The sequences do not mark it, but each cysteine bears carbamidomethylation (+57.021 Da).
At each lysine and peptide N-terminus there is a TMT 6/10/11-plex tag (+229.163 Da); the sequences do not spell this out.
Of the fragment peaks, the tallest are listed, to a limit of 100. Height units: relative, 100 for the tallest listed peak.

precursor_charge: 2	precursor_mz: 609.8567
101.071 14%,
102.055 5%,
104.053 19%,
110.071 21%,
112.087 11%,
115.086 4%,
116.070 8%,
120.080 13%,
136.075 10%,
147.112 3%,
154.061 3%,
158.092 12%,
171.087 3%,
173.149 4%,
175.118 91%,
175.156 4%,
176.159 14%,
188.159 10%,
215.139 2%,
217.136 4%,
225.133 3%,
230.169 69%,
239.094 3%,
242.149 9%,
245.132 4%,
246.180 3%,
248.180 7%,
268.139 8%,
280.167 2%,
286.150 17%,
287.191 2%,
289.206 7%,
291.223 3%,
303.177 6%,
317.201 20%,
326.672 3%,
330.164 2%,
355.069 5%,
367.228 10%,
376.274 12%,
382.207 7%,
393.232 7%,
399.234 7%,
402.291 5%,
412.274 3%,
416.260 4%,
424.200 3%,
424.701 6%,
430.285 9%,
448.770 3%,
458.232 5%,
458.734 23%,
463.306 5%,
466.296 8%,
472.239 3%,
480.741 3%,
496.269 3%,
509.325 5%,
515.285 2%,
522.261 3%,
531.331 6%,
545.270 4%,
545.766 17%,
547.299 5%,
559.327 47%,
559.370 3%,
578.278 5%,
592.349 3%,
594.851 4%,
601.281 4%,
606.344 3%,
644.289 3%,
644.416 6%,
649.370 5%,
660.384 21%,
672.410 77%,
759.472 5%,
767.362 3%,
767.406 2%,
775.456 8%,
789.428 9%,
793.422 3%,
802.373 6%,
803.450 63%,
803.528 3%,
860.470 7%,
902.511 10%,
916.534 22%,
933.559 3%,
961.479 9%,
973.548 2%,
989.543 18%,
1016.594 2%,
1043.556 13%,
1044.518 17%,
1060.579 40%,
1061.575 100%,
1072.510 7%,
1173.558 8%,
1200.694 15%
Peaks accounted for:
Imm-Q: 101.071
Imm-E: 102.055
Imm-M: 104.053
Imm-R-NH3: 112.087
y1-NH3: 158.092
y1: 175.118
intact tag: 230.169
y2-NH3: 286.150
a1: 289.206
y2: 303.177
b1: 317.201
y3-NH3: 399.234
a2: 402.291
b2-H2O: 412.274
y3: 416.260
b2: 430.285
a3: 531.331
y4: 547.299
b3: 559.327
a4: 644.416
y5: 660.384
b4: 672.410
a5: 775.456
y6: 789.428
b5: 803.450
y7: 902.511
b6: 916.534
Top candidate: SLELMLQR, 0.99
Theoretical neutral mass: 1217.7005 Da | Explained intensity: 50% | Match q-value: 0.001 | Protein match: Acyl-CoA dehydrogenase/oxidase C-terminal domain-containing protein (NEMVEDRAFT_v1g18371, A7T7M8) | Species: Nematostella vectensis

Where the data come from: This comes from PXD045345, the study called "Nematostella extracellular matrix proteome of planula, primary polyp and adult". Sample: Nematostella vectensis. Recorded for this sample: material: decellularized mesoglea (extracellular matrix). The enzyme used for digestion was trypsin. The measurements were made on Q Exactive.